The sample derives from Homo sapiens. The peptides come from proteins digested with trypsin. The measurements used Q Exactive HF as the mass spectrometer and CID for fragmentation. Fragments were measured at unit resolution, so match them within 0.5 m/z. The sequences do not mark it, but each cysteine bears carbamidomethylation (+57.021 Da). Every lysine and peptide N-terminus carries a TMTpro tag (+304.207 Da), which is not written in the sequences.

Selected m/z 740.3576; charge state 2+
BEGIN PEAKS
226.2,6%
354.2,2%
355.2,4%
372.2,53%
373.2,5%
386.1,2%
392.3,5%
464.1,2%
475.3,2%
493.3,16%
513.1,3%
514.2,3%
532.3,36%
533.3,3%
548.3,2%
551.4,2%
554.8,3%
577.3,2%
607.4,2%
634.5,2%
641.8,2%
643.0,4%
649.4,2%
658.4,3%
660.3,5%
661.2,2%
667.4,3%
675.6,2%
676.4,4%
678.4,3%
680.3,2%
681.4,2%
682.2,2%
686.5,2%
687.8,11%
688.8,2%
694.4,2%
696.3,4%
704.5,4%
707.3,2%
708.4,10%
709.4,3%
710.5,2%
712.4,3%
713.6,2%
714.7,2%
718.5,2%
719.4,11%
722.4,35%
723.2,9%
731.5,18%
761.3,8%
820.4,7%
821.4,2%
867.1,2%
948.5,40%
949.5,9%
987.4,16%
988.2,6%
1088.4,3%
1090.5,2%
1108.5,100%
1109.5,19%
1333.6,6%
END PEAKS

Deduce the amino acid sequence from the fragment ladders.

The uncharged mass of the precursor at m/z 740.3576 (2+) is 1478.701 Da.

y ladder as read from the C-terminus, with water plus a proton (19.018) as the base:
y? 372.2: +353.2 = a stretch that the mass alone does not identify
y? 532.3: +160.1 = C(+57.02)
y? 660.3: +128.0 = Q
y? 761.3: +101.0 = T
y? 987.4: +226.1 = tentatively E + P, or L/I + L/I, order unknown
y? 1088.4: +101.0 = T
Beyond the last y ion, up to the whole peptide (MH+): 391.3 = S with the terminal +304.21

b series, read from the N-terminus, beginning at a proton (1.007):
b1 392.3: +391.3 = S with the terminal +304.21
b2 493.3: +101.0 = T
b4 719.4: +226.1 = tentatively E + P, or L/I + L/I, order unknown
b5 820.4: +101.0 = T
b6 948.5: +128.1 = Q
b7 1108.5: +160.0 = C(+57.02)
b9 1333.6: +225.1 = tentatively P + Q, order unknown
From the final b ion to the whole peptide (MH+ minus water): 128.1 = Q

These singly charged ions give only part of the sequence: ST<226.1>TQC<225.1>Q.

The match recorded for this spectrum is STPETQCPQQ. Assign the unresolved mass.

Gap 226.1 -> PE (226.095)
Gap 225.1 -> PQ (225.111)
The peptide's calculated mass is 1478.700 Da.

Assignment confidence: high
Annotated peaks:
- b7, 1108.5
- y3, 372.2
- b6, 948.5
- y4, 532.3
- b7 iso1, 1109.5
- parent-H2O^2, 731.5
- y8, 987.4
- b2, 493.3
- b4, 719.4
- b6 iso1, 949.5
- y6, 761.3
- b5, 820.4
- b9, 1333.6
- y8 iso1, 988.2
- y5, 660.3
- b1, 392.3
- y3 iso1, 373.2
- y3-NH3, 355.2
- y4 iso1, 533.3
- y9, 1088.4
- b7-H2O, 1090.5
- y3-H2O, 354.2
- b5 iso1, 821.4
- y5 iso1, 661.2
- b2-H2O, 475.3